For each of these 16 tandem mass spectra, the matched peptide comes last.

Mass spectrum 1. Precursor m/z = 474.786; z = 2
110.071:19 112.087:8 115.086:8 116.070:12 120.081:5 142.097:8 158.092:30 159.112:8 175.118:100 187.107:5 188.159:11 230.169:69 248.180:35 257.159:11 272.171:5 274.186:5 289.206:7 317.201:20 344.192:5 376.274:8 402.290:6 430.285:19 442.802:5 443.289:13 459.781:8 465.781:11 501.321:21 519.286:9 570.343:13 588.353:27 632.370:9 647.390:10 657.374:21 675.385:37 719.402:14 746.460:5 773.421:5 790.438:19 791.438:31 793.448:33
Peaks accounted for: Imm-R-NH3 = 112.087; y1-NH3 = 158.092; internal-SV-CO = 159.112; y1 = 175.118; internal-SV = 187.107; cleaved tag = 230.169; y2-NH3 = 257.159; y2 = 274.186; a1 = 289.206; b1 = 317.201; y3-NH3 = 344.192; a2 = 402.290; b2 = 430.285; precursor-H2O²⁺ = 465.781; b3 = 501.321; y5 = 519.286; b4-H2O = 570.343; b4 = 588.353; y6 = 632.370; a5 = 647.390; b5-H2O = 657.374; b5 = 675.385
Candidate peptides:
* [TMT6plex]-SIASSVR (0.99)
Modifications: a TMT 6/10/11-plex tag on the N-terminus
Bond coverage: 6 of 6
Residues whose order the peaks leave open: none

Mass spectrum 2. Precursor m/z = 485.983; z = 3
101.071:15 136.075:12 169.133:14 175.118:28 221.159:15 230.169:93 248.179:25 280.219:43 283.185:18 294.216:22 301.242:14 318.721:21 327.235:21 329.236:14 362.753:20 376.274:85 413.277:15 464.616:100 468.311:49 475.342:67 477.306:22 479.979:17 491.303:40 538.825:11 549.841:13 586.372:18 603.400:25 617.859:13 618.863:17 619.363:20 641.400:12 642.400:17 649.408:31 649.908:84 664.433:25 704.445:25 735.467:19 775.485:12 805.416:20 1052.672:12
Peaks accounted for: Imm-Q = 101.071; cleaved tag = 230.169; b3-NH3²⁺ = 283.185; a1 = 301.242; b1 = 329.236; y1 = 376.274; b2-NH3 = 468.311; y2 = 475.342; precursor-H2O³⁺ = 479.979; b7²⁺ = 491.303; y3-NH3 = 586.372; y3 = 603.400; b4-NH3 = 664.433; y4 = 704.445; b5-NH3 = 735.467; y5 = 775.485
Candidate peptides:
* [TMT6plex]-VRPVATQVK[TMT6plex] (0.99)
Modifications: a TMT 6/10/11-plex tag on the N-terminus and a TMT 6/10/11-plex tag on K9
Bond coverage: 6 of 8
Residues whose order the peaks leave open: R2-V4

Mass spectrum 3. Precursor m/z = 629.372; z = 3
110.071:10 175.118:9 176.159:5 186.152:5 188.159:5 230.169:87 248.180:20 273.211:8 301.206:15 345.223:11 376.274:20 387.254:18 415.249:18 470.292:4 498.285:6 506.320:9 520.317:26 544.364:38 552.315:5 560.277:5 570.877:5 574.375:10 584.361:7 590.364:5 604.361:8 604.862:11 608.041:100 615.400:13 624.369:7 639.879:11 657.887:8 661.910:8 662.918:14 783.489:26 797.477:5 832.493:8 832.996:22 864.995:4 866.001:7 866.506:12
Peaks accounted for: cleaved tag = 230.169; a1 = 273.211; b1 = 301.206; y1 = 376.274; a2 = 387.254; b2 = 415.249; b3-CH4SO = 498.285; y3 = 544.364; b6²⁺ = 552.315; y7²⁺ = 570.877; precursor-CH4SO³⁺ = 608.041; y4 = 615.400; y9²⁺ = 662.918; y6 = 783.489
Candidate peptides:
* [TMT6plex]-ANM[Oxidation]PSK[TMT6plex]PAAPAK[TMT6plex] (0.99)
Modifications: a TMT 6/10/11-plex tag on the N-terminus, oxidation on M3, a TMT 6/10/11-plex tag on K6 and a TMT 6/10/11-plex tag on K12
Bond coverage: 8 of 11
Residues whose order the peaks leave open: P4-S5, P7-A8, P10-A11

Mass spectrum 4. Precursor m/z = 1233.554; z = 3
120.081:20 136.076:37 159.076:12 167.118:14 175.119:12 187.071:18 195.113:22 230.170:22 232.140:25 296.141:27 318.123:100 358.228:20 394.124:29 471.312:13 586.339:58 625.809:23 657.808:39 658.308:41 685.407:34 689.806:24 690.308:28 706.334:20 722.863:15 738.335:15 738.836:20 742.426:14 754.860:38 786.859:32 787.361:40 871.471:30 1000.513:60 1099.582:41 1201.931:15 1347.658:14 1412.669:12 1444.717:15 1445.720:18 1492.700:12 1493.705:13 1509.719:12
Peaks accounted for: Imm-F = 120.081; Imm-Y = 136.076; internal-AS = 159.076; internal-PP-CO = 167.118; y1 = 175.119; internal-GE = 187.071; internal-PP = 195.113; cleaved tag = 230.170; y2 = 232.140; b1 = 358.228; internal-YDD = 394.124; b2 = 471.312; b3 = 586.339; y13-CH4SO²⁺ = 657.808; y13-CH4SO²⁺ M+1 = 658.308; b4 = 685.407; y13²⁺ = 689.806; y13²⁺ M+1 = 690.308; y14-CH4SO²⁺ = 706.334; y14²⁺ = 738.335; y14²⁺ M+1 = 738.836; b5 = 742.426; y15-CH4SO²⁺ = 754.860; y15²⁺ = 786.859; y15²⁺ M+1 = 787.361; b6 = 871.471; b7 = 1000.513; b8 = 1099.582; b11 = 1492.700; b11 M+1 = 1493.705
Candidate peptides:
* [TMT6plex]-QLDVGEEVYDDVDASDFPPPPAEM[Oxidation]SQGM[Oxidation]SVGR (0.90)
Modifications: a TMT 6/10/11-plex tag on the N-terminus, oxidation on M24 and oxidation on M28
Bond coverage: 14 of 31
Residues whose order the peaks leave open: Y9-D11, V12-F17, P20-V30

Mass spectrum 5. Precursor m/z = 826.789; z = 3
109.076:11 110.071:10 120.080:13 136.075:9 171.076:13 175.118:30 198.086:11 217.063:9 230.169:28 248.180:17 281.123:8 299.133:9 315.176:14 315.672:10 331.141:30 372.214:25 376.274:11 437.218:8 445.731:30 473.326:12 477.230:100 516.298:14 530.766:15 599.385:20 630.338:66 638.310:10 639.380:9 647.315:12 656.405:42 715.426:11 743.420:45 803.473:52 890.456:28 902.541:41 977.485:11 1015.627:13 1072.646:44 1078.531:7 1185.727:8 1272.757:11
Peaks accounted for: Imm-F = 120.080; y1 = 175.118; cleaved tag = 230.169; b3 = 516.298; y5 = 599.385; b4 = 630.338; y6-NH3 = 639.380; y6 = 656.405; a5 = 715.426; b5 = 743.420; y7 = 803.473; b6 = 890.456; y8 = 902.541; b7 = 977.485; y9 = 1015.627; y10 = 1072.646; b8 = 1078.531; y11 = 1185.727; y12 = 1272.757
Candidate peptides:
* [TMT6plex]-ASQNLM[Oxidation]STQSLGIVFGPTLLR (0.99)
Modifications: a TMT 6/10/11-plex tag on the N-terminus and oxidation on M6
Bond coverage: 15 of 20
Residues whose order the peaks leave open: A1-Q3, P17-L20

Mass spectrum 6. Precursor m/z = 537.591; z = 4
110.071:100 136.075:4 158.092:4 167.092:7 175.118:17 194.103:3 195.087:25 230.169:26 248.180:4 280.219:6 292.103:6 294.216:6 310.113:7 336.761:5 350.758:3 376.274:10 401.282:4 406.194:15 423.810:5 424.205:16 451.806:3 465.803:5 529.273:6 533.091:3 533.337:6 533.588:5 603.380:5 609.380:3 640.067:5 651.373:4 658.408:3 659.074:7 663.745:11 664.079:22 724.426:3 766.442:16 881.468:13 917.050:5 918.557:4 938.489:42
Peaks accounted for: cleaved tag = 230.169; b1²⁺ = 294.216; b2²⁺ = 350.758; y1 = 376.274; b3²⁺ = 401.282; y3²⁺ = 423.810; b4²⁺ = 465.803; precursor-H2O⁴⁺ = 533.091; precursor-NH3⁴⁺ = 533.337; precursor-NH3⁴⁺ M+1 = 533.588; y6²⁺ = 609.380; b7²⁺ = 651.373; y8²⁺ = 724.426
Candidate peptides:
* [TMT6plex]-K[TMT6plex]ITEQNELK[TMT6plex]K[TMT6plex] (0.90)
Modifications: a TMT 6/10/11-plex tag on the N-terminus, a TMT 6/10/11-plex tag on K1, a TMT 6/10/11-plex tag on K9 and a TMT 6/10/11-plex tag on K10
Bond coverage: 6 of 9
Residues whose order the peaks leave open: Q5-E7, L8-K9

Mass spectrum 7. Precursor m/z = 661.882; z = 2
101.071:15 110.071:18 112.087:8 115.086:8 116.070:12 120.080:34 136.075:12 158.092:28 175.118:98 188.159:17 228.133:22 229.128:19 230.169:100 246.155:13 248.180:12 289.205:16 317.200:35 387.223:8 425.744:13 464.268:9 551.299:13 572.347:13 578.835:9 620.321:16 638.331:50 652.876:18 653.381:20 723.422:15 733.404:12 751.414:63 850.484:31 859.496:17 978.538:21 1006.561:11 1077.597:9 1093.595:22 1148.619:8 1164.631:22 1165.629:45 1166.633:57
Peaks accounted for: Imm-Q = 101.071; Imm-R-NH3 = 112.087; Imm-F = 120.080; y1-NH3 = 158.092; y1 = 175.118; internal-VQ = 228.133; y2-NH3 = 229.128; cleaved tag = 230.169; y2 = 246.155; a1 = 289.205; b1 = 317.200; internal-SSIV = 387.223; b2 = 464.268; b3 = 551.299; y5 = 572.347; b4-H2O = 620.321; b4 = 638.331; precursor-H2O²⁺ = 652.876; precursor-H2O²⁺ M+1 = 653.381; a5 = 723.422; b5-H2O = 733.404; b5 = 751.414; b6 = 850.484; y8 = 859.496; b7 = 978.538; y9 = 1006.561
Candidate peptides:
* [TMT6plex]-SFSSIVQVAR (0.99)
Modifications: a TMT 6/10/11-plex tag on the N-terminus
Bond coverage: 9 of 9
Residues whose order the peaks leave open: none

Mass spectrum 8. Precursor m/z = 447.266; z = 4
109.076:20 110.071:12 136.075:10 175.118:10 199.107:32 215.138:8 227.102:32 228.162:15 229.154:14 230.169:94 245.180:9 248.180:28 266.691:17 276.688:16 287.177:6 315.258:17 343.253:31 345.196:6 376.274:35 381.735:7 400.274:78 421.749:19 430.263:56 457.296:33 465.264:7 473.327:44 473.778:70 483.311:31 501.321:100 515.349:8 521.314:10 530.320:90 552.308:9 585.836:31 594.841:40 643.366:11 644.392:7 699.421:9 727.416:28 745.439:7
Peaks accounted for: internal-TP = 199.107; internal-PE = 227.102; cleaved tag = 230.169; y2²⁺ = 266.691; y5³⁺ = 287.177; a1 = 315.258; b1 = 343.253; y1 = 376.274; y4²⁺ = 381.735; b2 = 400.274; y5-NH3²⁺ = 421.749; y5²⁺ = 430.263; y6-NH3²⁺ = 465.264; a3 = 473.327; y6²⁺ = 473.778; b3-H2O = 483.311; b3 = 501.321; y2-NH3 = 515.349; y7-H2O²⁺ = 521.314; y7²⁺ = 530.320; y8-H2O²⁺ = 585.836; y8²⁺ = 594.841; y9²⁺ = 643.366; y3-NH3 = 644.392; a5 = 699.421; b5 = 727.416; y4-NH3 = 745.439
Candidate peptides:
* [TMT6plex]-LGTPELSPTERK[TMT6plex] (0.99)
Modifications: a TMT 6/10/11-plex tag on the N-terminus and a TMT 6/10/11-plex tag on K12
Bond coverage: 10 of 11
Residues whose order the peaks leave open: T9-E10

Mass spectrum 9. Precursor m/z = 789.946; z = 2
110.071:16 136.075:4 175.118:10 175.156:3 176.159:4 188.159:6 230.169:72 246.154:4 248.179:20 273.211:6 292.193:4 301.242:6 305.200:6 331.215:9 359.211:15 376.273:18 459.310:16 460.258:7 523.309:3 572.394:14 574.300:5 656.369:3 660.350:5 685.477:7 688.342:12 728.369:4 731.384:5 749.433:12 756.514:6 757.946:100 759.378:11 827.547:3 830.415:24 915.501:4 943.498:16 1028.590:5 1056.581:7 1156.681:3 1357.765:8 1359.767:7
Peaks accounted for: cleaved tag = 230.169; a1 = 331.215; b1 = 359.211; y1 = 376.273; y2-CH4SO = 459.310; b2 = 460.258; y2 = 523.309; y3-CH4SO = 572.394; b3 = 574.300; a4 = 660.350; y4-CH4SO = 685.477; b4 = 688.342; a5 = 731.384; y5-CH4SO = 756.514; precursor-CH4SO²⁺ = 757.946; b5 = 759.378; y6-CH4SO = 827.547; b6 = 830.415; a7 = 915.501; b7 = 943.498; a8 = 1028.590; b8 = 1056.581; y9-CH4SO = 1156.681
Candidate peptides:
* [TMT6plex]-ETNNAAIIM[Oxidation]K[TMT6plex] (0.99)
Modifications: a TMT 6/10/11-plex tag on the N-terminus, oxidation on M9 and a TMT 6/10/11-plex tag on K10
Bond coverage: 9 of 9
Residues whose order the peaks leave open: none

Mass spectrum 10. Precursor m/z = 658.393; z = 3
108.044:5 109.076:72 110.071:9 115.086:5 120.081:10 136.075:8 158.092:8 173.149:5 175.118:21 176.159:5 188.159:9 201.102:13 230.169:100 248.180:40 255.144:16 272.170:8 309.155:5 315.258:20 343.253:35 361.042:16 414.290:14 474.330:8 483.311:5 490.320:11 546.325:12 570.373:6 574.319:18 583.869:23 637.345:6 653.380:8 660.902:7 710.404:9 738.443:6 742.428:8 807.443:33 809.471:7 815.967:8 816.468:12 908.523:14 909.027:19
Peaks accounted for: Imm-F = 120.081; Imm-Y = 136.075; y1-NH3 = 158.092; y1 = 175.118; cleaved tag = 230.169; y2-NH3 = 255.144; y2 = 272.170; internal-PGPG = 309.155; a1 = 315.258; b1 = 343.253; b2 = 490.320; b6²⁺ = 583.869; b3 = 653.380; b8²⁺ = 660.902; b4 = 710.404; y13²⁺ = 742.428; y9 = 807.443; b5 = 809.471; y14²⁺ = 815.967; y14²⁺ M+1 = 816.468
Candidate peptides:
* [TMT6plex]-LFYGVK[TMT6plex]PGPGVGAPR (0.99)
Modifications: a TMT 6/10/11-plex tag on the N-terminus and a TMT 6/10/11-plex tag on K6
Bond coverage: 9 of 14
Residues whose order the peaks leave open: P7-G8, P9-A13

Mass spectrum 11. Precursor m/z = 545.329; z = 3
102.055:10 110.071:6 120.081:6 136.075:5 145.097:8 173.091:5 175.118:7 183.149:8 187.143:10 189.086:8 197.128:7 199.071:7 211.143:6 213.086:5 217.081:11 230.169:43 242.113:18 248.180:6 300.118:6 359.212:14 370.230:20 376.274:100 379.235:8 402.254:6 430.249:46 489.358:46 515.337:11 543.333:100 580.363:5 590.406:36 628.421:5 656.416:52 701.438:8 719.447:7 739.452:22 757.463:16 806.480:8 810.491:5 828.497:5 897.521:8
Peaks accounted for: Imm-E = 102.055; internal-TA-CO = 145.097; internal-TA = 173.091; internal-SE-CO = 189.086; internal-SE-H2O = 199.071; internal-SE = 217.081; cleaved tag = 230.169; b1 = 359.212; y1 = 376.274; a2 = 402.254; b2 = 430.249; y2 = 489.358; a3 = 515.337; b3 = 543.333; y3 = 590.406; a4 = 628.421; b4 = 656.416; y4-H2O = 701.438; y4 = 719.447; b5-H2O = 739.452; b5 = 757.463; y5 = 806.480; b6-H2O = 810.491; b6 = 828.497; b7-H2O = 897.521
Candidate peptides:
* [TMT6plex]-EALITASETLK[TMT6plex] (0.99)
Modifications: a TMT 6/10/11-plex tag on the N-terminus and a TMT 6/10/11-plex tag on K11
Bond coverage: 10 of 10
Residues whose order the peaks leave open: none

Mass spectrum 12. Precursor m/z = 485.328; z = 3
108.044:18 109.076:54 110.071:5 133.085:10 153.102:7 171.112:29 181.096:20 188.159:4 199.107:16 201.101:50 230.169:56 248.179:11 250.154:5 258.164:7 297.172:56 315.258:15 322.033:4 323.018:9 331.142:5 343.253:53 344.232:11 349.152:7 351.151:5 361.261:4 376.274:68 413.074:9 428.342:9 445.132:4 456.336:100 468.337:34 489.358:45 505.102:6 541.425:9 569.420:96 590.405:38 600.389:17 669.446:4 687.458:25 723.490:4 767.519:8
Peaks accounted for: internal-PT-CO = 171.112; internal-PT-H2O = 181.096; internal-PT = 199.107; cleaved tag = 230.169; a1 = 315.258; b1 = 343.253; y4²⁺ = 344.232; y1 = 376.274; a2 = 428.342; b2 = 456.336; y2 = 489.358; a3 = 541.425; b3 = 569.420; y3 = 590.405; y4-H2O = 669.446; y4 = 687.458; b5 = 767.519
Candidate peptides:
* [TMT6plex]-LLLPTPTIK[TMT6plex] (0.99)
Modifications: a TMT 6/10/11-plex tag on the N-terminus and a TMT 6/10/11-plex tag on K9
Bond coverage: 7 of 8
Residues whose order the peaks leave open: P4-T5

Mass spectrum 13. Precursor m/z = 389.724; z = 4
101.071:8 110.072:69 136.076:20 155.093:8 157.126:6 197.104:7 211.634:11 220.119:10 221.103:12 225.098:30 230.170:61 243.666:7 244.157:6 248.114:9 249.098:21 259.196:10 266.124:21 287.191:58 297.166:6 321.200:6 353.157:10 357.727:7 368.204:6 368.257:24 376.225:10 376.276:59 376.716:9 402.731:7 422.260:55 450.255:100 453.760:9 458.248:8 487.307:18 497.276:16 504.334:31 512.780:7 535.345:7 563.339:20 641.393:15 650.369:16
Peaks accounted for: Imm-Q = 101.071; Imm-H = 110.072; Imm-Y = 136.076; internal-SH-CO = 197.104; internal-SH = 225.098; cleaved tag = 230.170; y2-NH3²⁺ = 244.157; a1 = 259.196; internal-HQ = 266.124; b1 = 287.191; y3²⁺ = 321.200; internal-SHQ = 353.157; y1 = 376.276; y4-NH3²⁺ = 376.716; a2 = 422.260; b2 = 450.255; y5²⁺ = 453.760; b6²⁺ = 458.248; y2-NH3 = 487.307; y6²⁺ = 497.276; y2 = 504.334; a3 = 535.345; b3 = 563.339; y3 = 641.393; b4 = 650.369
Candidate peptides:
* [TMT6plex]-GYISHQHQK[TMT6plex] (0.99)
Modifications: a TMT 6/10/11-plex tag on the N-terminus and a TMT 6/10/11-plex tag on K9
Bond coverage: 7 of 8
Residues whose order the peaks leave open: H5-Q6

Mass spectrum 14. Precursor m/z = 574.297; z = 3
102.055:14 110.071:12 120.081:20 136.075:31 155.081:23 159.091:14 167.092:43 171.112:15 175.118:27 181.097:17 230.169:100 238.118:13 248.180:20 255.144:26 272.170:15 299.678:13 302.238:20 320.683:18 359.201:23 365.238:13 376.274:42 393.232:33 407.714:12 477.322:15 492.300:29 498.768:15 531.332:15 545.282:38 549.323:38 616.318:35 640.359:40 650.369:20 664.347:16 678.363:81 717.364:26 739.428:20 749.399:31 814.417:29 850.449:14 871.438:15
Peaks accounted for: Imm-E = 102.055; Imm-Y = 136.075; internal-GP = 155.081; Imm-W = 159.091; y1 = 175.118; cleaved tag = 230.169; y2-NH3 = 255.144; y2 = 272.170; y3 = 359.201; a1 = 365.238; b1 = 393.232; y7²⁺ = 407.714; b2 = 492.300; y4 = 545.282; b3 = 549.323; y5 = 616.318; a4 = 650.369; b4 = 678.363; y6 = 717.364; b5 = 749.399; y7 = 814.417; b6 = 850.449; y8 = 871.438
Candidate peptides:
* [TMT6plex]-YVGEATGPTAWSPR (0.99)
Modifications: a TMT 6/10/11-plex tag on the N-terminus
Bond coverage: 13 of 13
Residues whose order the peaks leave open: none

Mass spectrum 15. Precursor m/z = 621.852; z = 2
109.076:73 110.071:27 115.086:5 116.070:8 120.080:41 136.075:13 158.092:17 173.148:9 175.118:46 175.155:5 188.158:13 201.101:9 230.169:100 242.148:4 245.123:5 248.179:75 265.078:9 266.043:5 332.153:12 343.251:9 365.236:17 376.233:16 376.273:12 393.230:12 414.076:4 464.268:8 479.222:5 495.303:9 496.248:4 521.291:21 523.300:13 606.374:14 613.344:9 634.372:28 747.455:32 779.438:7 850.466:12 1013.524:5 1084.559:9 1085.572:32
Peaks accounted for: Imm-F = 120.080; Imm-Y = 136.075; y1-NH3 = 158.092; y1 = 175.118; cleaved tag = 230.169; internal-AGL = 242.148; y2-NH3 = 245.123; y3-NH3 = 332.153; a1 = 365.236; b1 = 393.230; b2 = 464.268; y4-NH3 = 479.222; y4 = 496.248; b3 = 521.291; a4 = 606.374; precursor-NH3²⁺ = 613.344; b4 = 634.372; b5 = 747.455; y7 = 779.438; y8 = 850.466
Candidate peptides:
* [TMT6plex]-YAGLLFSSR (0.99)
Modifications: a TMT 6/10/11-plex tag on the N-terminus
Bond coverage: 6 of 8
Residues whose order the peaks leave open: F6-S8

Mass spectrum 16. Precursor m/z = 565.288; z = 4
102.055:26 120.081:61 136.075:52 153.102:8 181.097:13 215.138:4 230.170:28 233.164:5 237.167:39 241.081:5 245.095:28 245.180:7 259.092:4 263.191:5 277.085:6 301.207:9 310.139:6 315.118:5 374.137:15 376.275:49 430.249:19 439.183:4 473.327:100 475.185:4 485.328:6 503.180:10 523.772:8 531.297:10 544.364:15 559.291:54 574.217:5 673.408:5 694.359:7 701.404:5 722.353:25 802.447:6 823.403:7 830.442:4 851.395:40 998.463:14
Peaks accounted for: Imm-E = 102.055; Imm-F = 120.081; Imm-Y = 136.075; internal-LT = 215.138; cleaved tag = 230.170; y2²⁺ = 237.167; internal-EE-H2O = 241.081; internal-PM[Oxidation] = 245.095; internal-EE = 259.092; internal-M[Oxidation]E = 277.085; b1 = 301.207; internal-PM[Oxidation]E = 374.137; y1 = 376.275; b2 = 430.249; y2 = 473.327; internal-TPM[Oxidation]E = 475.185; internal-PM[Oxidation]EE = 503.180; y7²⁺ = 523.772; a3 = 531.297; y3 = 544.364; b3 = 559.291; internal-PM[Oxidation]EEA = 574.217; y4 = 673.408; a4 = 694.359; b4 = 722.353; y5 = 802.447; a5 = 823.403; b5 = 851.395; b6 = 998.463
Candidate peptides:
* [TMT6plex]-AEEYEFLTPM[Oxidation]EEAPK[TMT6plex] (0.99)
Modifications: a TMT 6/10/11-plex tag on the N-terminus, oxidation on M10 and a TMT 6/10/11-plex tag on K15
Bond coverage: 12 of 14
Residues whose order the peaks leave open: L7-T8, P9-M10

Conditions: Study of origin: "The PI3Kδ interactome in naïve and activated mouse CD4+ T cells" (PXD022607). Species of origin: Mus musculus. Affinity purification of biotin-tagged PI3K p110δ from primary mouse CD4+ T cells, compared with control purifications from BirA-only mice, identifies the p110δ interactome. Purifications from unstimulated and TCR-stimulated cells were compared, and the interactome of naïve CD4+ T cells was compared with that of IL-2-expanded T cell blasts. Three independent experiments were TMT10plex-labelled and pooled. Recorded for this sample: material: CD4+ T cell blasts; extract: streptavidin affinity purification; mixed: p110δ-AviTag vs control pull-down, unstimulated vs TCR-stimulated. The proteins were cleaved with trypsin. Instrument used: Q Exactive Plus. Fragmentation used: HCD.